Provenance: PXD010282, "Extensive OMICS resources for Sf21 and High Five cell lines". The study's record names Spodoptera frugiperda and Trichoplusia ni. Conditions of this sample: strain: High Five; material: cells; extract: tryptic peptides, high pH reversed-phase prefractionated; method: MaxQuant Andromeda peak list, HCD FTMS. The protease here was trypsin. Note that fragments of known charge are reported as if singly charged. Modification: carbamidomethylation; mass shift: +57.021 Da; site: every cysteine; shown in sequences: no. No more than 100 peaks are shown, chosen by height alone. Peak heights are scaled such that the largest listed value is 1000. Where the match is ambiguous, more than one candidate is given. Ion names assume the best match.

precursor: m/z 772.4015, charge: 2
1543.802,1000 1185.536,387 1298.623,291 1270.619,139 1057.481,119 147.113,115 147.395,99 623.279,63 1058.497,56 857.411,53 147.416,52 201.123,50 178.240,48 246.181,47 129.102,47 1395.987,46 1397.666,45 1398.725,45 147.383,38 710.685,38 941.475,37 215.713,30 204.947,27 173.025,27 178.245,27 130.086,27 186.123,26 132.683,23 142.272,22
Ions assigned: 147.113 is y1 +K, 246.181 is y2 +V, 1057.481 is b9, 1185.536 is b10 +Q, 1298.623 is b11 +L, 129.102 is y1-H2O, 130.086 is y1-NH3, 201.123 is a2, 1543.802 is precursor
Candidate sequences:
  EVEVREDAEQLVK (90%)
Mods: none; Elemental formula: C65H110N18O25; Monoisotopic mass: 1542.7890 Da; Bonds covered: 4 of 12; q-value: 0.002; Measured neutral mass: 1542.788 Da